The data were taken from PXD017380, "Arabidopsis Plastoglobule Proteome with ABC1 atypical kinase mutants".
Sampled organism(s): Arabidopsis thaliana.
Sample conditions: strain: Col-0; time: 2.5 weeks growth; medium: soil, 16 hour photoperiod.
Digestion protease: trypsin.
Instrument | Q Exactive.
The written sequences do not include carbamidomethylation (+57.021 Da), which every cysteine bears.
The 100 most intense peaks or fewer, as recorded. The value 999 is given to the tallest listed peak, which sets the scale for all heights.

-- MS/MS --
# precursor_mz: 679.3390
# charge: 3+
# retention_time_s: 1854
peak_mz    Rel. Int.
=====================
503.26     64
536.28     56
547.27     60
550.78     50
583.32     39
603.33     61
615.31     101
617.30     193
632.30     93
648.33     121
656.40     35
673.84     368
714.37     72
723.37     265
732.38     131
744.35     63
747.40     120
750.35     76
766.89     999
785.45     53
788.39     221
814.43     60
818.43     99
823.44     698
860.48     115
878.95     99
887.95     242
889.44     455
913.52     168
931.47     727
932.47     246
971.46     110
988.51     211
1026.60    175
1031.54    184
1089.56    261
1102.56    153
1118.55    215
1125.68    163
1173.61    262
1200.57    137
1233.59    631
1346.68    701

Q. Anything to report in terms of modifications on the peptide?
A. No.

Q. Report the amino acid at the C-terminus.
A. Lysine (K)

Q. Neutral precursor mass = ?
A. Subtract 1.00728 from the m/z and multiply the result by 3: 2034.995 Da.

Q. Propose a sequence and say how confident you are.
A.
* SSSELSVLDEEKEEEVVK (prob. 99%)

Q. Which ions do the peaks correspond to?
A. 766.89 y13²⁺, 931.47 y16²⁺, 1346.68 y11, 823.44 y14²⁺, 1233.59 y10, 673.84 y11²⁺, 723.37 y12²⁺, 887.95 y15²⁺, 1118.55 y9, 617.30 y10²⁺, 732.38 y6, 860.48 y7, 878.95 y15-H2O²⁺, 714.37 y6-H2O, 603.33 y5, 814.43 y14-H2O²⁺, 550.78 y9-H2O²⁺

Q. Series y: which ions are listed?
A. y5, y6, y7, y9, y10, y11, y12, y13, y14, y15 and y16.

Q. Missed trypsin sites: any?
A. 1 skipped, after K12.

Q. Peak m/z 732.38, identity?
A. The ion y6 gives the peak at m/z 732.38; it corresponds to the last 6 residues (EEEVVK), charge 1+.